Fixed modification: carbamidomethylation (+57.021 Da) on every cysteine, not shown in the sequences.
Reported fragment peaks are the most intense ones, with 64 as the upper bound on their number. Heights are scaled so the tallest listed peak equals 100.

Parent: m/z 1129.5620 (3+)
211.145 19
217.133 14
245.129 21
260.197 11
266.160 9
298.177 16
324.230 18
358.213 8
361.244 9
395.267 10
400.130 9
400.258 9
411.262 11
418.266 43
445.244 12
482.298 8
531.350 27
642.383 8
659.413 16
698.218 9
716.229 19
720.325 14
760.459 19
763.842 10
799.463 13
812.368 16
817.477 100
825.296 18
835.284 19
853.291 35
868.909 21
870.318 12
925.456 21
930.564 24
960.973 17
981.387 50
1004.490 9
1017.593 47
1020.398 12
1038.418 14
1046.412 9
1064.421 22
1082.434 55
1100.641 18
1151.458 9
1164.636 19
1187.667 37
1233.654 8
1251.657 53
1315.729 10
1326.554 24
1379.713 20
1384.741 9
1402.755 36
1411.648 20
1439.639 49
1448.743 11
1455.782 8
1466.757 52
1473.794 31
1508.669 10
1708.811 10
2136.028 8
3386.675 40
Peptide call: [-17.0265]-QQCDNSHKTPFISPLLASQSM[+15.9949]SIGTQIGTLK (confidence 99%)
Calculated mass: 3385.6646 Da; Matched intensity: 93%; Neutral mass: 3385.664 Da; Order not fixed by the main ion series: Q1-C3, D4-S6, P10-F11, L30-K31
Identified fragments:
  211.145 int(PL)
  217.133 int(PF-28)
  245.129 int(PF)
  260.197 y2
  266.160 int(HK)
  298.177 int(ISP)
  324.230 int(PLL)
  358.213 int(PFI)
  361.244 y3
  395.267 int(PLLA)
  400.130 b3
  400.258 y4-18
  411.262 int(ISPL)
  418.266 y4
  445.244 int(PFIS)
  482.298 int(PLLAS)
  531.350 y5
  642.383 y6-17
  659.413 y6
  698.218 b6-18
  716.229 b6
  720.325 b12(2+)
  760.459 y7
  763.842 b13(2+)
  799.463 y8-18
  812.368 b14(2+)
  817.477 y8
  825.296 a7
  835.284 b7-18
  853.291 b7
  868.909 b15(2+)
  925.456 b16(2+)
  930.564 y9
  960.973 b17(2+)
  981.387 b8
  1004.490 b18(2+)
  1017.593 y10
  1064.421 b9-18
  1082.434 b9
  1164.636 y11
  1187.667 y12-64
  1233.654 y12-18
  1251.657 y12
  1315.729 y13-64
  1326.554 b11
  1379.713 y13
  1402.755 y14-64
  1411.648 a12
  1439.639 b12
  1448.743 y14-18
  1466.757 y14
  1473.794 y15-64
  1508.669 b13-18
  2136.028 b19
  3386.675 precursor

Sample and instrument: organism=Sus scrofa domesticus. Conditions of this sample: material: spermatozoa. The peptides result from digestion with trypsin. Analysis was carried out on TripleTOF 5600.